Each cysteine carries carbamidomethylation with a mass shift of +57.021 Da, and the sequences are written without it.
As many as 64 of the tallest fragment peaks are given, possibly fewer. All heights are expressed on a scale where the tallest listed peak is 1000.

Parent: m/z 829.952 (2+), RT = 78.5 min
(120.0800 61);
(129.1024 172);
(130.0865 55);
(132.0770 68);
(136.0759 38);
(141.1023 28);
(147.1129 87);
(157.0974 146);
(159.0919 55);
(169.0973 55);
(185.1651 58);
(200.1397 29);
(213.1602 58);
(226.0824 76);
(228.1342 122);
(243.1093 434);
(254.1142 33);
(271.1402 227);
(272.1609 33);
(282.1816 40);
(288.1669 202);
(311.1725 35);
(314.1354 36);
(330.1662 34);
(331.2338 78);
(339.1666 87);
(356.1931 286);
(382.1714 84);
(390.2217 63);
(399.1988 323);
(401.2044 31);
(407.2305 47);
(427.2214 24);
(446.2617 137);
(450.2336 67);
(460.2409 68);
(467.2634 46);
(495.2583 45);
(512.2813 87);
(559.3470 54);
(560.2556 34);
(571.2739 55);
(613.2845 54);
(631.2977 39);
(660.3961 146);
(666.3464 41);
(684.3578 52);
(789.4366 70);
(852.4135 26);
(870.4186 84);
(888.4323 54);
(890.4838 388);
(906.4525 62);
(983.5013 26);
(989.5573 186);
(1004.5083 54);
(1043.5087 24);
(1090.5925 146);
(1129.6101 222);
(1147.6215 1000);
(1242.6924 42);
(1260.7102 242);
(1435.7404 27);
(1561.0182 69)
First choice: [+43.0058]-LNQIGTVTETIDAIK [75%]
Neutral mass: 1657.889 Da
Fragment annotation:
(120.0800 61) ?;
(129.1024 172) a1;
(130.0865 55) y1-17;
(132.0770 68) ?;
(136.0759 38) ?;
(141.1023 28) ?;
(147.1129 87) y1;
(157.0974 146) b1;
(159.0919 55) ?;
(169.0973 55) ?;
(185.1651 58) ?;
(200.1397 29) ?;
(213.1602 58) ?;
(226.0824 76) ?;
(228.1342 122) ?;
(243.1093 434) int NQ;
(254.1142 33) b2-17;
(271.1402 227) b2;
(272.1609 33) int IGT;
(282.1816 40) ?;
(288.1669 202) ?;
(311.1725 35) ?;
(314.1354 36) ?;
(330.1662 34) int VTE;
(331.2338 78) y3;
(339.1666 87) ?;
(356.1931 286) int NQI;
(382.1714 84) b3-17;
(390.2217 63) ?;
(399.1988 323) b3;
(401.2044 31) int TIDA;
(407.2305 47) ?;
(427.2214 24) ?;
(446.2617 137) y4;
(450.2336 67) ?;
(460.2409 68) ?;
(467.2634 46) ?;
(495.2583 45) b4-17;
(512.2813 87) b4;
(559.3470 54) y5;
(560.2556 34) ?;
(571.2739 55) ?;
(613.2845 54) ?;
(631.2977 39) ?;
(660.3961 146) y6;
(666.3464 41) ?;
(684.3578 52) ?;
(789.4366 70) y7;
(852.4135 26) ?;
(870.4186 84) ?;
(888.4323 54) ?;
(890.4838 388) y8;
(906.4525 62) ?;
(983.5013 26) ?;
(989.5573 186) y9;
(1004.5083 54) ?;
(1043.5087 24) ?;
(1090.5925 146) y10;
(1129.6101 222) y11-18;
(1147.6215 1000) y11;
(1242.6924 42) y12-18;
(1260.7102 242) y12;
(1435.7404 27) ?;
(1561.0182 69) ?

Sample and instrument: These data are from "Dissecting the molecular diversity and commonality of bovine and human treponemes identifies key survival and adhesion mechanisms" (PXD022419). Sample details: organism: Treponema phagedenis; material: cell pellet. Protein digestion was performed with trypsin. Run on Q Exactive.